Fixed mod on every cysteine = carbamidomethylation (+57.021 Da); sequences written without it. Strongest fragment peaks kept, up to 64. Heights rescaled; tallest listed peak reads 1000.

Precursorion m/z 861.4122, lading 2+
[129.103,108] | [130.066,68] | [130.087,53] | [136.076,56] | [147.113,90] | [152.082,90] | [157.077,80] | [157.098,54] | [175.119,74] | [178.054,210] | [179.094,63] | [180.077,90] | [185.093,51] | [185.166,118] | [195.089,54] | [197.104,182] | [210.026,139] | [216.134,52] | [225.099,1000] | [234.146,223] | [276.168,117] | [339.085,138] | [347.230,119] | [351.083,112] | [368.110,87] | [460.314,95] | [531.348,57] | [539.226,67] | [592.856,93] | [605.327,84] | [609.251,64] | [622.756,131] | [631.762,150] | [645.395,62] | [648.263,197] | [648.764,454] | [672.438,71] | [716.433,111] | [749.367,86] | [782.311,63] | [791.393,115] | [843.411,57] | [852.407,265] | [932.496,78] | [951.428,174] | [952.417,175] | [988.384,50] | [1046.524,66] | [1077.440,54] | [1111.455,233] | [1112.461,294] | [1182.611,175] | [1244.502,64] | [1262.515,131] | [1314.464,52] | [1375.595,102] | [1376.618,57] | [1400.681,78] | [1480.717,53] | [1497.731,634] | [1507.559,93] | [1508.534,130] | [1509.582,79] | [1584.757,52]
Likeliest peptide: HSPSMSYTDANALLSK
How sure: very strong, 99%
Could also be: none close
Modified residues: none
Formula: C73H116N20O26S
Precursor error: +0.5 ppm
Source protein: PCI domain-containing protein (FUG_LOCUS562620, A0A2H3GPT9)
Order not shown by the fragments: S4-M5, S6-D9
Assignments:
mz,ion
129.103,y(1)-H2O
130.087,y(1)-NH3
136.076,immonium Y
147.113,y(1)
157.098,int SP-CO
185.093,int SP
197.104,a(2)
216.134,y(2)-H2O
225.099,b(2)
234.146,y(2)
347.230,y(3)
460.314,y(4)
531.348,y(5)
539.226,b(10)^2
609.251,b(6)-H2O
622.756,b(12)-H2O^2
631.762,b(12)^2
645.395,y(6)
716.433,y(7)
749.367,y(14)^2
852.407,parent-H2O^2
988.384,b(9)-H2O
1077.440,b(10)
1182.611,y(11)
1244.502,b(12)-H2O
1262.515,b(12)
1375.595,b(13)
1400.681,y(13)
1480.717,y(14)-NH3
1497.731,y(14)
1584.757,y(15)

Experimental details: The biological source of the sample is Fusarium graminearum. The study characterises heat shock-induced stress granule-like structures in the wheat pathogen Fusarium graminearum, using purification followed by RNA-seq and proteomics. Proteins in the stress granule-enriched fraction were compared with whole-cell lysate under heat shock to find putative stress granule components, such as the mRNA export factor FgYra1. The digesting enzyme was trypsin. Source instrument: Q Exactive.